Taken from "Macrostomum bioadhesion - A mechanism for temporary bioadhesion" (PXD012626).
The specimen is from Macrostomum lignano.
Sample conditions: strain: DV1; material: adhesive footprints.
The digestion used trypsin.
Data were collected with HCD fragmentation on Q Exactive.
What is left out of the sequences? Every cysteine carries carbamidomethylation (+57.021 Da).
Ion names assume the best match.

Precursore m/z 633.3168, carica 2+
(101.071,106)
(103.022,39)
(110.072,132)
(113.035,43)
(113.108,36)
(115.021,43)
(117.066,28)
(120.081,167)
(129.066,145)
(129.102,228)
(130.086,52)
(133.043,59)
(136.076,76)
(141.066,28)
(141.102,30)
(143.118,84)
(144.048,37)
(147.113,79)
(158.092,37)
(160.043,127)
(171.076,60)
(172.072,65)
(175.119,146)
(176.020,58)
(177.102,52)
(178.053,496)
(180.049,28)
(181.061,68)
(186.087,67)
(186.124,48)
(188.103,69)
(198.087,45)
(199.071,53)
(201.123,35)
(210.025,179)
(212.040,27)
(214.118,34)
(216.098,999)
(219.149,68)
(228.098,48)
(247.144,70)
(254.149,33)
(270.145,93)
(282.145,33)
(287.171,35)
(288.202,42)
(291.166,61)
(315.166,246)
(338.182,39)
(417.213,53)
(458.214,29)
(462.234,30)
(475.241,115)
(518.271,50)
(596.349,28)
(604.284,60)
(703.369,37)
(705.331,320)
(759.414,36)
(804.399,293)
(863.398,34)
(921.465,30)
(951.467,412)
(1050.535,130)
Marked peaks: 175.119 is y1 +R; 338.182 is y2 +Y; 475.241 is y3 +H; 604.284 is y4 +E; 705.331 is y5 +T; 804.399 is y6 +V; 951.467 is y7 +F; 1050.535 is y8 +V; 216.098 is b2 +TN; 315.166 is b3 +V; 462.234 is b4 +F; 158.092 is y1-NH3; 458.214 is y3-NH3; 198.087 is b2-H2O; 199.071 is b2-NH3; 188.103 is a2; 287.171 is a3; 186.124 is internal-NV-CO; 201.123 is internal-VT; 214.118 is internal-NV; 219.149 is internal-VF-CO; 247.144 is internal-VF; 110.072 is imm(H); 120.081 is imm(F); 136.076 is imm(Y)
First choice: TNVFVTEHYR [confident]
Chemical formula: C57H84N16O17
Monoisotopic mass: 1264.6200 Da
Mass error: -0.8 ppm
Explained intensity: 56%